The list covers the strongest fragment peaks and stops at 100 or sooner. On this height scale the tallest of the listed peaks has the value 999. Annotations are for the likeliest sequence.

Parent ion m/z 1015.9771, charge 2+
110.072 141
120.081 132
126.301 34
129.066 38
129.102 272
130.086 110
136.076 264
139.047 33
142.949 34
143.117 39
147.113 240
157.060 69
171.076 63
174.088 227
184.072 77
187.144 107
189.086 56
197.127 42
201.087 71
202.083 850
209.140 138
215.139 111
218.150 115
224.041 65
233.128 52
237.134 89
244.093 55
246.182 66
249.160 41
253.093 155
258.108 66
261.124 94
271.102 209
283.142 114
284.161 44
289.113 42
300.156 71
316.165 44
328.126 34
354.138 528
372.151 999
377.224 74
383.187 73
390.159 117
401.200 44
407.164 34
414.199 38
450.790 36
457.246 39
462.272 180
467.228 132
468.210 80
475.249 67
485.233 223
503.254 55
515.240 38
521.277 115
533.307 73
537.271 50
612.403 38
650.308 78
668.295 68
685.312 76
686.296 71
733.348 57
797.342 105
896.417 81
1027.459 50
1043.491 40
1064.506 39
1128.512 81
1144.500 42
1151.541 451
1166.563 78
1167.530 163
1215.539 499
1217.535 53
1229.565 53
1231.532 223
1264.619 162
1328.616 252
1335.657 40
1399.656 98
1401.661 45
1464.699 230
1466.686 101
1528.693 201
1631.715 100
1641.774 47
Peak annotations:
129.102,y1-H2O
130.086,y1-NH3
147.113,y1
174.088,a2
184.072,b2-H2O
202.083,b2
261.124,a3
271.102,b3-H2O
289.113,b3
300.156,internal IDA
372.151,b4-H2O
390.159,b4
401.200,internal TIDA
475.249,a5
485.233,b5-H2O
503.254,b5
1229.565,y11
1464.699,y14-CH4SO
1528.693,y14
1641.774,y15
Best hit: NSSTIDALSTMVM[Oxidation]EGSMIK
P(correct): 50%
Other candidates: NSSTIDALSTM[Oxidation]VMEGSMIK (confidence 30%); NSSTIDALSTMVMEGSM[Oxidation]IK (confidence 10%)
These differ only in where the modification sits.
Taxon: Bacillus subtilis

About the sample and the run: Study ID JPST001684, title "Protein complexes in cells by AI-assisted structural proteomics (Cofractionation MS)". Taxon: Bacillus subtilis subsp. subtilis str. 168. Sample conditions: strain: 168. The protein sample was treated with trypsin for digestion. The peptides were measured on Q Exactive.